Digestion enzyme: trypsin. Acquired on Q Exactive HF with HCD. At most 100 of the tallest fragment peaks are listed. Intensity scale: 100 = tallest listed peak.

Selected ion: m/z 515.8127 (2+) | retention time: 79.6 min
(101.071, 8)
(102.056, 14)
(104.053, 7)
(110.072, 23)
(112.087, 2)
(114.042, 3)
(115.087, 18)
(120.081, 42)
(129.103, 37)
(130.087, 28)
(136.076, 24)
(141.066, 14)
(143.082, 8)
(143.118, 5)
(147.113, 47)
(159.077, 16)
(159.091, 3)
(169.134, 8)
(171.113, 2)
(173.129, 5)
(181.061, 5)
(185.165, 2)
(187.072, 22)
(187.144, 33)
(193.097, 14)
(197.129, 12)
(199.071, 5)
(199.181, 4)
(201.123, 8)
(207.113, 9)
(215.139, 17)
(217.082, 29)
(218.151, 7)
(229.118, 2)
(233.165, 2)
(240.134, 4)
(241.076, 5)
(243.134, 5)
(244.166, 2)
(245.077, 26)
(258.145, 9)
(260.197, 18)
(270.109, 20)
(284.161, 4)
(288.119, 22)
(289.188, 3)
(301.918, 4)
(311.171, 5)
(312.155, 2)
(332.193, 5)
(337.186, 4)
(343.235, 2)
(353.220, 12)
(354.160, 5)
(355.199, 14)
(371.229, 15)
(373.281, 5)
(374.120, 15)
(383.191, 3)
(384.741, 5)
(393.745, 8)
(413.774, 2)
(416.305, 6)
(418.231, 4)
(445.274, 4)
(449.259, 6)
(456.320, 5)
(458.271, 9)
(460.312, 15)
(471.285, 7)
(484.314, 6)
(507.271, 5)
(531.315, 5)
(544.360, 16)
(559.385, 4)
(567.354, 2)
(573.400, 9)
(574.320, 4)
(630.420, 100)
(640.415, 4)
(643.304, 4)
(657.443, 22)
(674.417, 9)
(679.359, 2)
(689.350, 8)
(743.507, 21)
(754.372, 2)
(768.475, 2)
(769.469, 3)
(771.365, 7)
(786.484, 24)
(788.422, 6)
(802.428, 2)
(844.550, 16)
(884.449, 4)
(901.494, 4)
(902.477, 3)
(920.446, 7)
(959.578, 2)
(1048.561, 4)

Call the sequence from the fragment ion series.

From precursor m/z 515.8127 and charge 2+, the neutral mass comes to 1029.611 Da.

We read the y series from the C-terminus, starting from water plus a proton (19.018):
y1 147.113: +128.095 = K
y2 260.197: +113.084 = L/I
y3 373.281: +113.084 = L/I
y4 460.312: +87.031 = S
y5 573.400: +113.088 = L/I
y6 630.420: +57.020 = G
y7 743.507: +113.087 = L/I
y8 844.550: +101.043 = T
y9 959.578: +115.028 = tentatively D
MH+ minus the last y ion: 71.04 = A

The b series is read from the N-terminus and starts from a proton (1.007):
b 187.072: +186.065 = maybe W, or A + D, or E + G; order not shown
b 288.119: +101.047 = T

Together the steps give A{115.028}TLGLSLLK, with each open stretch written as its mass. Leu and Ile weigh the same, so both are written L.

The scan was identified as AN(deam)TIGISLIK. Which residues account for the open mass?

- N(deam): calculated 115.027, observed 115.028
Its calculated mass is 1029.607 Da, and the precursor gives 1029.611.

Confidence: 0.99
Fragment annotation: y1-H2O (129.103), y1-NH3 (130.087), y1 (147.113), a2 (159.077), b2 (187.072), internal GIS-H2O (240.134), internal GIS (258.145), y2 (260.197), b3-H2O (270.109), b3 (288.119), internal IGIS (371.229), y3 (373.281), b4-H2O (383.191), y8-H2O 2+ (413.774), y4 (460.312), y9-H2O 2+ (471.285), y5 (573.400), y6 (630.420), y7 (743.507), y8 (844.550), y9 (959.578)